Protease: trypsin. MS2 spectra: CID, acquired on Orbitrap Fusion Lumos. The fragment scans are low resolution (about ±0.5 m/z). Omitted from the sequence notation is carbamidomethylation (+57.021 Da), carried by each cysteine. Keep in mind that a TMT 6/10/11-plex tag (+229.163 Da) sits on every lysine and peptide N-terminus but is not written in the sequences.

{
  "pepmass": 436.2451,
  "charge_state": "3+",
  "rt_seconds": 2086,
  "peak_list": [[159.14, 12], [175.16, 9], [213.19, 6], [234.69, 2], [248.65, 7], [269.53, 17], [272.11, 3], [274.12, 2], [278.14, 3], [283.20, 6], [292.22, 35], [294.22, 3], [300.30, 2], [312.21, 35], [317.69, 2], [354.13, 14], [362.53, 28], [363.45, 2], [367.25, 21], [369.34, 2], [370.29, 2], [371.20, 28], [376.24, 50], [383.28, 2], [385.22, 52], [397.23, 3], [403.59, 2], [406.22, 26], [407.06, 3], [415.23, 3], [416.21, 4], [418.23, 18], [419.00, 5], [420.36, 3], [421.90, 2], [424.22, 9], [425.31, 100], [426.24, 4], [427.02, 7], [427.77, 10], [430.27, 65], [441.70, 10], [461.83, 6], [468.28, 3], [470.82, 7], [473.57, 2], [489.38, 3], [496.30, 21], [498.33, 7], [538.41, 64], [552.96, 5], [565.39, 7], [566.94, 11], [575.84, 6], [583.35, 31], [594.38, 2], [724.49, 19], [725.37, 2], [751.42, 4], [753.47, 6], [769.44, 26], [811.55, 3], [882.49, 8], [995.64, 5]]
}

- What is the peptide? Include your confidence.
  {"HESWLLHR": "99%"}

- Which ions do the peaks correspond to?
  425.31 y3, 430.27 parent-H2O^3+, 538.41 y4, 385.22 b4^2+, 376.24 b4-H2O^2+, 292.22 b3^2+, 312.21 y2, 583.35 b3, 362.53 y5^2+, 769.44 b4, 406.22 y6^2+, 367.25 b1, 496.30 b2, 724.49 y5, 269.53 y4^2+, 159.14 imm W, 566.94 b7^2+, 441.70 b5^2+, 175.16 y1, 882.49 b5, 565.39 b3-H2O, 498.33 b6^2+, 470.82 y7^2+, 248.65 b2^2+, 213.19 y3^2+, 995.64 b6, 426.24 y3 M+1, 751.42 b4-H2O, 811.55 y6, 294.22 y2-H2O, 468.28 a2, 725.37 y5 M+1